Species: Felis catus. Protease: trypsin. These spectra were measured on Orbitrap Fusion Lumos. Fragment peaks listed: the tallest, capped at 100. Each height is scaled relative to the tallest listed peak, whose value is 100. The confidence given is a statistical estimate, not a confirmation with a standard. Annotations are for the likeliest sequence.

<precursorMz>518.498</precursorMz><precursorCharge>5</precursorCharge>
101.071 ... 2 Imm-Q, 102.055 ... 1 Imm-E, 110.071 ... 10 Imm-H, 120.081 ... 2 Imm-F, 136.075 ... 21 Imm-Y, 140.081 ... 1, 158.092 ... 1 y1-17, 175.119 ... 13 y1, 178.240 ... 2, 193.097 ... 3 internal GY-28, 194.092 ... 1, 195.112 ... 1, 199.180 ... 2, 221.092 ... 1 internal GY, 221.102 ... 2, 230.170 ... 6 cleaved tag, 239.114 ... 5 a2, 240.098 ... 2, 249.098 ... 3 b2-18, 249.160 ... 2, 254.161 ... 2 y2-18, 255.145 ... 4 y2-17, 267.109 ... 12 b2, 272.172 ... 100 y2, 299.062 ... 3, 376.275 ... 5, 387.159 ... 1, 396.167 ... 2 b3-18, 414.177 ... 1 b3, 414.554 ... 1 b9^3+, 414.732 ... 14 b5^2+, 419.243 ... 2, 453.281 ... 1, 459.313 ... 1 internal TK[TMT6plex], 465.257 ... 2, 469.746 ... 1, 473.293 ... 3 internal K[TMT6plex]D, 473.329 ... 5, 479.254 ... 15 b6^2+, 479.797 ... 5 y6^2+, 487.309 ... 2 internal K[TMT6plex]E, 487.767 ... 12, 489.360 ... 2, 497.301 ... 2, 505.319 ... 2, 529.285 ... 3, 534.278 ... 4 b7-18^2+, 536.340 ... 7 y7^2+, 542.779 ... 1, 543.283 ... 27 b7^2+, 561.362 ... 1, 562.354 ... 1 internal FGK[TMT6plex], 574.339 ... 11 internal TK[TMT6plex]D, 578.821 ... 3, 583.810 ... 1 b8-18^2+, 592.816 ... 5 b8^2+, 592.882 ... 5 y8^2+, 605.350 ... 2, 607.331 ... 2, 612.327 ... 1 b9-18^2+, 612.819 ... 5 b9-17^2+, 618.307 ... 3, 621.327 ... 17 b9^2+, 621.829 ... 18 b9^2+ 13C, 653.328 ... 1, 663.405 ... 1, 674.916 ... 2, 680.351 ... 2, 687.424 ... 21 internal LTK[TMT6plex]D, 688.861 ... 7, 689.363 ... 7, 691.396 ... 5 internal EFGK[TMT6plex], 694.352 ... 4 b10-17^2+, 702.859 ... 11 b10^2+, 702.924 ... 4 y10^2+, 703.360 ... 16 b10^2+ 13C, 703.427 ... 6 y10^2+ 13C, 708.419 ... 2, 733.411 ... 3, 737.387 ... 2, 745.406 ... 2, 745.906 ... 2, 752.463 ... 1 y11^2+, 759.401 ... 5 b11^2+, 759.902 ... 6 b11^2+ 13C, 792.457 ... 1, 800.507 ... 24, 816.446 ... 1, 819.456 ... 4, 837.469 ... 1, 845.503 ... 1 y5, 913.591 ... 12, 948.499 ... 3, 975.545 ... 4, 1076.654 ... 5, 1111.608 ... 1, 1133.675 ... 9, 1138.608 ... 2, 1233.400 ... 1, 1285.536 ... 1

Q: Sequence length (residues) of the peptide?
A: It has 18 residues.

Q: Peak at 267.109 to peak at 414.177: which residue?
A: They sit 147.068 apart, and that matches phenylalanine (F) (residue mass 147.068).

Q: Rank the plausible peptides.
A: HEFGK[TMT6plex]EQVGYLLLTK[TMT6plex]DPR
Match confidence: 99%

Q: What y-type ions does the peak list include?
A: y1, y2, y5, y6, y7, y8, y10 and y11.

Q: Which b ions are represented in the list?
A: b2, b3, b5, b6, b7, b8, b9, b10 and b11.

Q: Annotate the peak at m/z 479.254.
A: Identity of m/z 479.254: b6^2+ - the first 6 residues (HEFGKE), charge 2+.

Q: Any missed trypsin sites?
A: 2 left uncut: after K5 and K15.